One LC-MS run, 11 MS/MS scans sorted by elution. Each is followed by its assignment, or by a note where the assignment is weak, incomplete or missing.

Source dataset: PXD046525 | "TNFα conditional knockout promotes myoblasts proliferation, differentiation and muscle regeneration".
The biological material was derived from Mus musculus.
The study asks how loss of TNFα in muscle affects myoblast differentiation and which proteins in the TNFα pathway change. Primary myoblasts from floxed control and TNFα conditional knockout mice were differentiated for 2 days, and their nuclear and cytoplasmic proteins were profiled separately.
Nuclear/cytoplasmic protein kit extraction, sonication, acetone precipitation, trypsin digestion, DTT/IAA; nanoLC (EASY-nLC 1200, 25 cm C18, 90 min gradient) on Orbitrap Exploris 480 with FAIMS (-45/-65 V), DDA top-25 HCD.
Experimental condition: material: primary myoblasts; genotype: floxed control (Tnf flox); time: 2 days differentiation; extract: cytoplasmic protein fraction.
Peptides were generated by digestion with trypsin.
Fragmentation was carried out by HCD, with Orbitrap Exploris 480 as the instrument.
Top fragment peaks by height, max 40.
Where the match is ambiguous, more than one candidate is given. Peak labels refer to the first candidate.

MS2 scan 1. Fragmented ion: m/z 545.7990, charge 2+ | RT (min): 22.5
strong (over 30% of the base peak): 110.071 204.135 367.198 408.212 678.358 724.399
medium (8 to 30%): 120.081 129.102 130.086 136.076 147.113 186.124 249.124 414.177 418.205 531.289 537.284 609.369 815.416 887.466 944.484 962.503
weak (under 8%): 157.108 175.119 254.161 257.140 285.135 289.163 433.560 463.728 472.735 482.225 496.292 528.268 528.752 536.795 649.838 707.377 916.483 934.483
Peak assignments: y1-H2O = 129.10; y1-NH3 = 130.09; imm Y = 136.08; y1 = 147.11; y2-H2O = 186.12; y2 = 204.14; b2 = 254.16; y3 = 367.20; y4 = 482.23; b4 = 496.29; precursor-H2O^2+ = 536.80; precursor-NH3^2+ = 537.28; b5 = 609.37; b6-NH3 = 707.38; b6 = 724.40; b7 = 887.47; y8-H2O = 916.48; y8 = 934.48; b8 = 944.48
Leading candidate: RPELIDYGK
How sure: 99%
Other possibilities: none
Theoretical neutral mass: 1089.5819 Da; Share of listed intensity explained: 55%; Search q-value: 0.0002; Measured neutral mass: 1089.583 Da; Cleavage: one end was not made by the enzyme; Stretches of unproven order: E3-L4

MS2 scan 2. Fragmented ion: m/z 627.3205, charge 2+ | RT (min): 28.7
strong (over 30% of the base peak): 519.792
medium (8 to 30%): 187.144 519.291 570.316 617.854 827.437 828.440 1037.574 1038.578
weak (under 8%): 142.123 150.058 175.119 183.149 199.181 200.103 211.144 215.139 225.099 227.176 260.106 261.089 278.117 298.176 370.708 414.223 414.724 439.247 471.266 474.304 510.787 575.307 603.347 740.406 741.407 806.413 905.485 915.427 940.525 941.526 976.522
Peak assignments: y1 = 150.06; a2 = 199.18; b2 = 227.18; y2-H2O = 260.11; y2-NH3 = 261.09; y2 = 278.12; b7 = 806.41; b8 = 905.49; b9 = 976.52
Leading candidate: ILEAHQNVAQM
How sure: 90%
Other possibilities: none
Theoretical neutral mass: 1252.6234 Da; Share of listed intensity explained: 9%; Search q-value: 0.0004; Measured neutral mass: 1252.626 Da; Cleavage: one end was not made by the enzyme; Stretches of unproven order: E3-N7

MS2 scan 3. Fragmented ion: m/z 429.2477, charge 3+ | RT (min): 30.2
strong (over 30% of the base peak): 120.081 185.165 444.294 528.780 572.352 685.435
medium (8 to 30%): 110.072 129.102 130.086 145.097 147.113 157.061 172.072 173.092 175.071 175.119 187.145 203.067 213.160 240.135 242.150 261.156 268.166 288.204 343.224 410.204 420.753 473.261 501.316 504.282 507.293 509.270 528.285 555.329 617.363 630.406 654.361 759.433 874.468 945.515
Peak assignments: imm H = 110.07; imm F = 120.08; y1-H2O = 129.10; y1-NH3 = 130.09; y1 = 147.11; a2 = 185.17; b2 = 213.16; y4^2+ = 268.17; y8^2+ = 473.26; y9-H2O^2+ = 528.29; y9-NH3^2+ = 528.78; y8 = 945.52
Leading candidate: VIQATTHFLQK
How sure: 99%
Other possibilities: none
Theoretical neutral mass: 1284.7190 Da; Share of listed intensity explained: 36%; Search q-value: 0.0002; Measured neutral mass: 1284.721 Da; Stretches of unproven order: V1-I2, A4-H7, F8-Q10

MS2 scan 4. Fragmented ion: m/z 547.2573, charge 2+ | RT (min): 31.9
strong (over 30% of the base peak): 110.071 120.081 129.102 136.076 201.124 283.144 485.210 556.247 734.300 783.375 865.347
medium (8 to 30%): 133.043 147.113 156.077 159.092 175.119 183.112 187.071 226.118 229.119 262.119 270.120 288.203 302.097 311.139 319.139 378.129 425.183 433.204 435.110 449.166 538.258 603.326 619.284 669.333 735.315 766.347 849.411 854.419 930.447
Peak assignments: imm H = 110.07; imm F = 120.08; imm Y = 136.08; y1 = 156.08; int(FN) = 262.12; y3 = 270.12; a2 = 283.14; b2 = 311.14; b3 = 425.18; y5 = 485.21; y6 = 556.25; y7 = 669.33; y8-NH3 = 766.35; y8 = 783.38; y9 = 930.45
Leading candidate: YFNLASQGGH
How sure: 99%
Other possibilities: none
Theoretical neutral mass: 1092.4989 Da; Share of listed intensity explained: 52%; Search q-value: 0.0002; Measured neutral mass: 1092.500 Da; Cleavage: one end was not made by the enzyme; Stretches of unproven order: S6-Q7

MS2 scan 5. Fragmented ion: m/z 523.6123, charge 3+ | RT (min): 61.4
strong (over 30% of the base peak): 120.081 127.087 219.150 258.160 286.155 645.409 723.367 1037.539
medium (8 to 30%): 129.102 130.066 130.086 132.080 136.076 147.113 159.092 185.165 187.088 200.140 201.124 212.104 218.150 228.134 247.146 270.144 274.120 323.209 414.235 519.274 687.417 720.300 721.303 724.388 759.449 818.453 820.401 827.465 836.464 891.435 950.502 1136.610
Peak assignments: imm F = 120.08; y1-H2O = 129.10; y1-NH3 = 130.09; y1 = 147.11; imm W = 159.09; y2-H2O = 200.14; y2-NH3 = 201.12; y2 = 218.15; int(FV-CO) = 219.15; int(NI) = 228.13; int(FV) = 247.15; a2 = 258.16; b2 = 286.16; int(VSNI) = 414.24; y10^2+ = 519.27; y8-H2O = 818.45; y8 = 836.46; y9 = 950.50; y10 = 1037.54; y11 = 1136.61
Leading candidate: VWFVSNIDGT(-18.01)HIAK
How sure: 55%
Other possibilities: VWFVSNID(-18.01)GTHIAK (30%); other (15%)
The peaks do not settle the modification site.
Measured neutral mass: 1567.815 Da

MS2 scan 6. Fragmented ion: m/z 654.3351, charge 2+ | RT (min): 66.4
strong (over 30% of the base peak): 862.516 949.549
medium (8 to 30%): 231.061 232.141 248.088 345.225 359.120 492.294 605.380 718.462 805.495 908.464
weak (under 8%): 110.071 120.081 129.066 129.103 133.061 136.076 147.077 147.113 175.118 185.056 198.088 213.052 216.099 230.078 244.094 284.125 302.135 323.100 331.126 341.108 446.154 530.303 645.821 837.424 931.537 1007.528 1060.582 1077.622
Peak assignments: imm F = 120.08; y1 = 175.12; int(QS-H2O) = 198.09; b2-H2O = 213.05; int(QS) = 216.10; b2 = 231.06; y2 = 232.14; int(N(+0.98)Q) = 244.09; a3 = 331.13; b3-H2O = 341.11; y3 = 345.23; b3 = 359.12; b4 = 446.15; y4 = 492.29; y10-H2O^2+ = 530.30; y5 = 605.38; precursor-NH3^2+ = 645.82; y6 = 718.46; y7 = 805.50; y8 = 862.52; y9-H2O = 931.54; y9 = 949.55; y10-NH3 = 1060.58
Leading candidate: DN(+0.98)QSGSLLFIGR
How sure: 95%
Other possibilities: none
Theoretical neutral mass: 1306.6517 Da; Share of listed intensity explained: 78%; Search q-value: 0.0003; Measured neutral mass: 1306.656 Da; Stretches of unproven order: D1-N2

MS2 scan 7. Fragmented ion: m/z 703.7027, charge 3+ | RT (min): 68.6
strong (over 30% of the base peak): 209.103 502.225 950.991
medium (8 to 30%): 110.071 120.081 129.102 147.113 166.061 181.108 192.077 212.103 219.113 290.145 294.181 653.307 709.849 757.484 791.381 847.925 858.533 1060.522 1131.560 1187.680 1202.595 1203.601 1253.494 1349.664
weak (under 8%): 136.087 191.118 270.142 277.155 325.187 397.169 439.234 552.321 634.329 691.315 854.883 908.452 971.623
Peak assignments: imm H = 110.07; imm F = 120.08; y1-H2O = 129.10; y1 = 147.11; a2 = 181.11; int(FA-CO) = 191.12; b2 = 209.10; int(PN) = 212.10; int(FA) = 219.11; y2-NH3 = 277.16; y2 = 294.18; int(PNL) = 325.19; int(PNLN) = 439.23; y18^3+ = 634.33; b18^2+ = 908.45; y18^2+ = 950.99; y10 = 1060.52; y11 = 1131.56; y12 = 1202.60; y12 isotope = 1203.60; y13 = 1349.66
Leading candidate: AHPNLNLFAAGHDGGMIVFK
How sure: 90%
Other possibilities: none
Theoretical neutral mass: 2108.0626 Da; Share of listed intensity explained: 59%; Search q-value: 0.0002; Measured neutral mass: 2108.086 Da; Cleavage: one end was not made by the enzyme; Stretches of unproven order: A1-H2, P3-L7, G11-V18

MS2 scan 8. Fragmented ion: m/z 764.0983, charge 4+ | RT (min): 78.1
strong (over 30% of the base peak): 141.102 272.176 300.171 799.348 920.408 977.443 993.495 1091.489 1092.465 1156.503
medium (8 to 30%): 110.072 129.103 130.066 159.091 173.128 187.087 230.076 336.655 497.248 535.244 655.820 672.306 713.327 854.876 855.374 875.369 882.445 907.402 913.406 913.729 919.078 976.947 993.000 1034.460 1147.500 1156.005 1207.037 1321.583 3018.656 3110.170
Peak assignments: imm H = 110.07; imm W = 159.09; int(DN) = 230.08; a2 = 272.18; b2 = 300.17; y5^2+ = 336.66; y4 = 535.24; y11^2+ = 655.82; y5 = 672.31; y12^2+ = 713.33; y14^2+ = 799.35; y15-NH3^2+ = 854.88; b7-NH3 = 855.37; y7 = 882.45; y16^2+ = 920.41; y17^2+ = 976.95; y17^2+ isotope = 977.44; y18^2+ = 1034.46; y19^2+ = 1091.49; y20-NH3^2+ = 1147.50; y20^2+ = 1156.01; y20^2+ isotope = 1156.50
Leading candidate: LWLDNTENDLNQGDDHGFSPLHWACR
How sure: 90%
Other possibilities: none
Theoretical neutral mass: 3052.3522 Da; Share of listed intensity explained: 63%; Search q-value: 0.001; Measured neutral mass: 3052.364 Da; Stretches of unproven order: L1-W2, L3-T6, N11-Q12, G13-D14, H16-S19, P20-L21, W23-R26

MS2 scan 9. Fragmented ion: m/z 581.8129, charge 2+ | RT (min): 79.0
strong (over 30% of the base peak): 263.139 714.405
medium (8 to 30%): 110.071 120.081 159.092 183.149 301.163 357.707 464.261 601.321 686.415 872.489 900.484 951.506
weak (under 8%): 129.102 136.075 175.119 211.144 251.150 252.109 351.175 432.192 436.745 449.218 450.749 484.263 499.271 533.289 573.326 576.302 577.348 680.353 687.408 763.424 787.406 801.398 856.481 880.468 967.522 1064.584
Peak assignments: imm H = 110.07; imm F = 120.08; imm W = 159.09; int(LH) = 251.15; b2 = 252.11; y2 = 263.14; b5^2+ = 301.16; b3 = 351.18; b6^2+ = 357.71; y3 = 449.22; b7^2+ = 450.75; b4 = 464.26; b8^2+ = 499.27; a5 = 573.33; b5 = 601.32; b6 = 714.41; a7 = 872.49; b7 = 900.48
Leading candidate: HNVLHLWPF
How sure: 99%
Other possibilities: none
Theoretical neutral mass: 1161.6083 Da; Share of listed intensity explained: 74%; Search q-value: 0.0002; Measured neutral mass: 1161.611 Da; Cleavage: one end was not made by the enzyme; Stretches of unproven order: H1-N2

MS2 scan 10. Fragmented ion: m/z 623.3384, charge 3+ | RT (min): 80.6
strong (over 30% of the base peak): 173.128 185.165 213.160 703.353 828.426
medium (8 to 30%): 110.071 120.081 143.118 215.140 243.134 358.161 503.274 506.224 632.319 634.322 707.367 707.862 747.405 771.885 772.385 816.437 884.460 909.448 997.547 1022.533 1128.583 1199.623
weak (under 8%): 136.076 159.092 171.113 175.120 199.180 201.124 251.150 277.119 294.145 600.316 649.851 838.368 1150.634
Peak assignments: imm H = 110.07; imm F = 120.08; int(VA-CO) = 143.12; int(VA) = 171.11; a2 = 185.17; b2 = 213.16; int(LE-CO) = 215.14; int(LE) = 243.13; int(LH) = 251.15; y2-NH3 = 277.12; y2 = 294.15; int(LED) = 358.16; y4 = 506.22; y10^2+ = 600.32; y5 = 634.32; y11^2+ = 649.85; y12^2+ = 707.37; y12^2+ isotope = 707.86; y6 = 747.41; y13^2+ = 771.89; y13^2+ isotope = 772.39; y14^2+ = 828.43; y7 = 884.46; y8 = 997.55; y9 = 1128.58; y10 = 1199.62
Leading candidate: VILEDVAMLHIKPDQF
How sure: 99%
Other possibilities: none
Theoretical neutral mass: 1866.9914 Da; Share of listed intensity explained: 72%; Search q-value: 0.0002; Measured neutral mass: 1866.993 Da; Cleavage: one end was not made by the enzyme; Stretches of unproven order: V1-I2, P13-D14, Q15-F16

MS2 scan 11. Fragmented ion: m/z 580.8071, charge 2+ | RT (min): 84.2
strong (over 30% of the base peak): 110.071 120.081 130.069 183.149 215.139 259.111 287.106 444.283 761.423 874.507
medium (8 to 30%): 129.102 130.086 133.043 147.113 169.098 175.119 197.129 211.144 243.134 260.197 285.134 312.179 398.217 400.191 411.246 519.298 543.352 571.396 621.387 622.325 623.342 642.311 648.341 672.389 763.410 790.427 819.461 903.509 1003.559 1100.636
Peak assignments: y1-H2O = 129.10; a1 = 130.07; y1-NH3 = 130.09; y1 = 147.11; int(EI-CO) = 215.14; int(EI) = 243.13; a2 = 259.11; y2 = 260.20; b2 = 287.11; b3 = 400.19; y4 = 519.30; b5 = 642.31; y5 = 648.34; y6 = 761.42; y7 = 874.51; y8 = 1003.56
Leading candidate: (+26.02)-MEILEMQLK
How sure: 85%
Other possibilities: other (15%)
Theoretical neutral mass: 1159.5981 Da; Share of listed intensity explained: 48%; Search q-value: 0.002; Measured neutral mass: 1159.600 Da; Stretches of unproven order: M6-Q7